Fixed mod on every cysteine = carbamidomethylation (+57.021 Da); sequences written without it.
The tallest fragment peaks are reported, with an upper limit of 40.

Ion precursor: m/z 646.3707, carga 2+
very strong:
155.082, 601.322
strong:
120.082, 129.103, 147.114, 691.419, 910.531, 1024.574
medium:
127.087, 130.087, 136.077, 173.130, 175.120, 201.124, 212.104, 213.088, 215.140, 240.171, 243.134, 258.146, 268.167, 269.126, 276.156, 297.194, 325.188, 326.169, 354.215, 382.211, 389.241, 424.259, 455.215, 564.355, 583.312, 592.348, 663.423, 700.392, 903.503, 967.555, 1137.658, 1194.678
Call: PGLGGPLVPDLEK
Match probability: 99%
Other possibilities: -
Calculated mass: 1290.7184 Da; Error: +6.6 ppm; Intensity explained: 86%; Protein match: STAM-binding protein (STAMBP, O95630); Location: 190-202; Protein's organism: Homo sapiens; Measured neutral mass: 1290.727 Da; Residues whose order the peaks leave open: P6-L7, P9-D10
Fragment matches: 147.114: y1 +K, 276.156: y2 +E, 389.241: y3 +L, 601.322: y5 +PD, 700.392: y6 +V, 910.531: y8 +PL, 967.555: y9 +G, 1024.574: y10 +G, 1137.658: y11 +L, 1194.678: y12 +G, 155.082: b2 +PG, 268.167: b3 +L, 325.188: b4 +G, 382.211: b5 +G, 592.348: b7 +PL, 691.419: b8 +V, 903.503: b10 +PD, 129.103: y1-H2O, 130.087: y1-NH3, 258.146: y2-H2O, 583.312: y5-H2O, 127.087: a2, 240.171: a3, 297.194: a4, 354.215: a5, 564.355: a7, 663.423: a8, 212.104: int. GGP, 213.088: int. PD, 215.140: int. LE-CO, 243.134: int. LE, 455.215: int. PDLE

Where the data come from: The sample was sourced from Homo sapiens. The sample: material: cell line; strain: A2780. Precursor fragmentation: HCD.